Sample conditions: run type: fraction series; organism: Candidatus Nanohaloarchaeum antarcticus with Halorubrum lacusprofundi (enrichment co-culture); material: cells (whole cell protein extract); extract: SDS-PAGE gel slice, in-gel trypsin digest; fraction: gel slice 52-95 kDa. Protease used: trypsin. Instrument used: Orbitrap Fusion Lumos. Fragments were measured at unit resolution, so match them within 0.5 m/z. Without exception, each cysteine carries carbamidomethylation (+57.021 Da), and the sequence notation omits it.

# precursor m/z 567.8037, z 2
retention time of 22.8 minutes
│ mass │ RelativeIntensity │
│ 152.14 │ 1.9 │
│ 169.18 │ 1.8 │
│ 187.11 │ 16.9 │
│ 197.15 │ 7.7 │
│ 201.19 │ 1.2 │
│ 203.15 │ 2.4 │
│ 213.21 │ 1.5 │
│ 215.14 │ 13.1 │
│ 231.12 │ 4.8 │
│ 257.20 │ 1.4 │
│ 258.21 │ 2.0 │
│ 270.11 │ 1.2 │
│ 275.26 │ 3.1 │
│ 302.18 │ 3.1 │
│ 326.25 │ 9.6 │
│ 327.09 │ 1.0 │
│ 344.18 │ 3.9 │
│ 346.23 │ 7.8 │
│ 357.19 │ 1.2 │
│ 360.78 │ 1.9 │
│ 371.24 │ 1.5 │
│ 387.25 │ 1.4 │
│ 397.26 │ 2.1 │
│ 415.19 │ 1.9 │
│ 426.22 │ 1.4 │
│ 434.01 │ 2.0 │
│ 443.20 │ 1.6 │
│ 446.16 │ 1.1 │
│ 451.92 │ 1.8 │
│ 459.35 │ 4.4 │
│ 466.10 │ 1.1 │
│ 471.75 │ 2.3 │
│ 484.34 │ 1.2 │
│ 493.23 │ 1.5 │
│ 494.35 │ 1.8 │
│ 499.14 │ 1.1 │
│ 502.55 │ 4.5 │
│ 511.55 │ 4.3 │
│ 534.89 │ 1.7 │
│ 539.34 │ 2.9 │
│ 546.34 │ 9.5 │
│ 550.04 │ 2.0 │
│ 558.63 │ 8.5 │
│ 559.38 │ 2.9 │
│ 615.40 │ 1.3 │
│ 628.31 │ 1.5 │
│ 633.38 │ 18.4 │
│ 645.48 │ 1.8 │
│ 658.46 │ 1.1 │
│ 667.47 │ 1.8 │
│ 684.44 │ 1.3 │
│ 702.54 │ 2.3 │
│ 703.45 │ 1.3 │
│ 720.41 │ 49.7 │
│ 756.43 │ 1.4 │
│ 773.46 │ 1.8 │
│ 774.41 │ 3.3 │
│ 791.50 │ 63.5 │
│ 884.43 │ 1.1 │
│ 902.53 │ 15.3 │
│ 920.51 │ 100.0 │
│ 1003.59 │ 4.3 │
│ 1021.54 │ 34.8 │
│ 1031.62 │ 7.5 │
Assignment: LTEASSSLAQK, 0.99
Chemical formula: C47H83N13O19; Precursor error: +0.0 ppm; Explained intensity: 83%; Measured neutral mass: 1133.593 Da
Annotation:
920.51  y9
791.50  y8
720.41  y7
1021.54  y10
633.38  y6
187.11  a2
902.53  y9-H2O
215.14  b2
326.25  b3-H2O
546.34  y5
558.63  parent-H2O 2+
346.23  y3
197.15  b2-H2O
459.35  y4
511.55  y10 2+
1003.59  y10-H2O
344.18  b3
774.41  y8-NH3
275.26  y2
702.54  y7-H2O
397.26  b4-H2O
258.21  y2-NH3